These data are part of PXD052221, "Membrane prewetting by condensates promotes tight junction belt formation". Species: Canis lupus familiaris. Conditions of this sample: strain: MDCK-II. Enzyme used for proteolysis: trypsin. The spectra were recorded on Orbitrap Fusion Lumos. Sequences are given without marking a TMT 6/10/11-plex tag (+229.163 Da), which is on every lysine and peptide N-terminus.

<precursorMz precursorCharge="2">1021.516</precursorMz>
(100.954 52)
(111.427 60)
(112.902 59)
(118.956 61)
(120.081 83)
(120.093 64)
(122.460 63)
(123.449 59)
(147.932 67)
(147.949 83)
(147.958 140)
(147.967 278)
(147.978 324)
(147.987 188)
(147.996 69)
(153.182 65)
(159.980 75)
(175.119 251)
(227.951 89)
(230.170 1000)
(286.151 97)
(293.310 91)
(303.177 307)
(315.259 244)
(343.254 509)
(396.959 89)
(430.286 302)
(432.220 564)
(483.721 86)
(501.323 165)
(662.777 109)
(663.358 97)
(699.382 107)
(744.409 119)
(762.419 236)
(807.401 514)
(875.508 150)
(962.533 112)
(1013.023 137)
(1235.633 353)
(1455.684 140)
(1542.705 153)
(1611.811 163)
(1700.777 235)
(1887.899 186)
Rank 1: LSASSSISSADLFDEQR
Conf.: almost certain
Modifications: only the fixed ones
Elemental formula: C83[13C]4H141N22[15N]O33
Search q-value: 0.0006
Stretches of unproven order: S9-D11, L12-D14
Fragment assignments:
(100.954 52) [n/a]
(111.427 60) [n/a]
(112.902 59) [n/a]
(118.956 61) [n/a]
(120.081 83) [Imm-F]
(120.093 64) [n/a]
(122.460 63) [n/a]
(123.449 59) [n/a]
(147.932 67) [n/a]
(147.949 83) [n/a]
(147.958 140) [n/a]
(147.967 278) [n/a]
(147.978 324) [n/a]
(147.987 188) [n/a]
(147.996 69) [n/a]
(153.182 65) [n/a]
(159.980 75) [n/a]
(175.119 251) [y1]
(227.951 89) [n/a]
(230.170 1000) [intact tag]
(286.151 97) [y2-NH3]
(293.310 91) [n/a]
(303.177 307) [y2]
(315.259 244) [a1]
(343.254 509) [b1]
(396.959 89) [n/a]
(430.286 302) [b2]
(432.220 564) [y3]
(483.721 86) [n/a]
(501.323 165) [b3]
(662.777 109) [n/a]
(663.358 97) [n/a]
(699.382 107) [n/a]
(744.409 119) [b6-H2O]
(762.419 236) [b6]
(807.401 514) [y6]
(875.508 150) [b7]
(962.533 112) [b8]
(1013.023 137) [n/a]
(1235.633 353) [b11]
(1455.684 140) [n/a]
(1542.705 153) [n/a]
(1611.811 163) [n/a]
(1700.777 235) [n/a]
(1887.899 186) [n/a]